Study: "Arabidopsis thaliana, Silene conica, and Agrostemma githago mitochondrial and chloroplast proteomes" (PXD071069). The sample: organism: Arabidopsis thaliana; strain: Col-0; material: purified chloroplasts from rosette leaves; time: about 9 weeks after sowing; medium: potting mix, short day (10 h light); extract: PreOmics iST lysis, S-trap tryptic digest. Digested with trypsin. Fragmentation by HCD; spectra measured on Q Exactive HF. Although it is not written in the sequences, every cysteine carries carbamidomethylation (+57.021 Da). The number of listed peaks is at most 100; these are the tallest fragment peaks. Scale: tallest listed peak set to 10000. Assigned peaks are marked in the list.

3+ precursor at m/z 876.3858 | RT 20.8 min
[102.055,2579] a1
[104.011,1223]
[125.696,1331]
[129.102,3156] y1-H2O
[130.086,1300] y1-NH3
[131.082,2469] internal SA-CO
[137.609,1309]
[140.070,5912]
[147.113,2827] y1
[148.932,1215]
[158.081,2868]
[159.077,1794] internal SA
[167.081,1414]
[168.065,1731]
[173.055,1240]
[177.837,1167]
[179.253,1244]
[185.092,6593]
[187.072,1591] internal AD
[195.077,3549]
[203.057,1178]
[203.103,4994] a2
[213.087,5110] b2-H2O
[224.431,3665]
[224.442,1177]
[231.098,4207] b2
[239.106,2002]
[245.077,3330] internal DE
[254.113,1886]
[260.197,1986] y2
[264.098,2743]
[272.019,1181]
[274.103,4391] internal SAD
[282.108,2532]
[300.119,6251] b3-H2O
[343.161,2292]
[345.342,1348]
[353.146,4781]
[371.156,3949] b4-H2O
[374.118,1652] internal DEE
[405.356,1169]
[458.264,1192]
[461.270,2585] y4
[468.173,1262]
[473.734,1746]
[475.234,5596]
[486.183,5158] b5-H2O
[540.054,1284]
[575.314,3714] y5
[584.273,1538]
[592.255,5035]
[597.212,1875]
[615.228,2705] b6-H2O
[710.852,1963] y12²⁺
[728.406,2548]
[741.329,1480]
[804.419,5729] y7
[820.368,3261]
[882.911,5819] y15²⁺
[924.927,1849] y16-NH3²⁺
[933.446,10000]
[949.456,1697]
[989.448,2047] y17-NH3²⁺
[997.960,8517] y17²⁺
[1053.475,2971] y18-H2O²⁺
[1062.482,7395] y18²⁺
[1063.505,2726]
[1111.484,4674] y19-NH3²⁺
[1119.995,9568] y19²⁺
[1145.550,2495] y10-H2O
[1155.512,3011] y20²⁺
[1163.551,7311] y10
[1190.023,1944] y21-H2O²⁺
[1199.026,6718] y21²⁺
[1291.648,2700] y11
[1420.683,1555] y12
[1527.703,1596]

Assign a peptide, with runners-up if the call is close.
#1 ETSADEETSQEEKTEETQNSNLK [99%]

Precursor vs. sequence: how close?
The calculated m/z comes out at 876.3861, for an error of -0.4 ppm.

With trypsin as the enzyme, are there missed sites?
The peptide has 1, after K13.

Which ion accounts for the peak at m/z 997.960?
The peak at m/z 997.960 belongs to y17²⁺, i.e. the last 17 residues (ETSQEEKTEETQNSNLK), charge 2+.

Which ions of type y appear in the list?
y1, y2, y4, y5, y7, y10, y11, y12, y15, y17, y18, y19, y20 and y21.